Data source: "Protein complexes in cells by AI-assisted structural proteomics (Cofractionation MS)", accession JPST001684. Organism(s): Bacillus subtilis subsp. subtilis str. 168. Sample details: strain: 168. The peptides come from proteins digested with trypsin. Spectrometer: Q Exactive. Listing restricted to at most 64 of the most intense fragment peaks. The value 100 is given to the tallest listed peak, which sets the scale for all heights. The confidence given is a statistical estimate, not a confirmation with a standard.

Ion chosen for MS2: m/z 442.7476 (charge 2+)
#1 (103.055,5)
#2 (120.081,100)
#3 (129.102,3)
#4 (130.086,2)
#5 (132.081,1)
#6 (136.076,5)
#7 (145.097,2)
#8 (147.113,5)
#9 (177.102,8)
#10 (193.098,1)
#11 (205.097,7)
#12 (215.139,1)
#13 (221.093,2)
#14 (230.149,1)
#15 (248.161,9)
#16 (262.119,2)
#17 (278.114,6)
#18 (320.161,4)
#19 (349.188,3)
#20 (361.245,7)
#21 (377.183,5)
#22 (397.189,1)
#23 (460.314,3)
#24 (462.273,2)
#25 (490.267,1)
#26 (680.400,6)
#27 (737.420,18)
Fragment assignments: 147.113 y1 +K, 248.161 y2 +T, 361.245 y3 +L, 460.314 y4 +V, 680.400 y6 +GY, 737.420 y7 +G, 205.097 b2 +FG, 262.119 b3 +G, 129.102 y1-H2O, 130.086 y1-NH3, 230.149 y2-H2O, 177.102 a2, 193.098 internal GY-CO, 215.139 internal LT, 221.093 internal GY, 278.114 internal GGY, 320.161 internal GYV, 377.183 internal GGYV, 120.081 imm(F), 136.076 imm(Y)
Sequences that fit:
#1 FGGYVLTK - 0.99
Calculated mass: 883.4804 Da
Error: +0.3 ppm
Bond coverage: 7 of 7
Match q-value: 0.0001
Protein's organism: Bacillus subtilis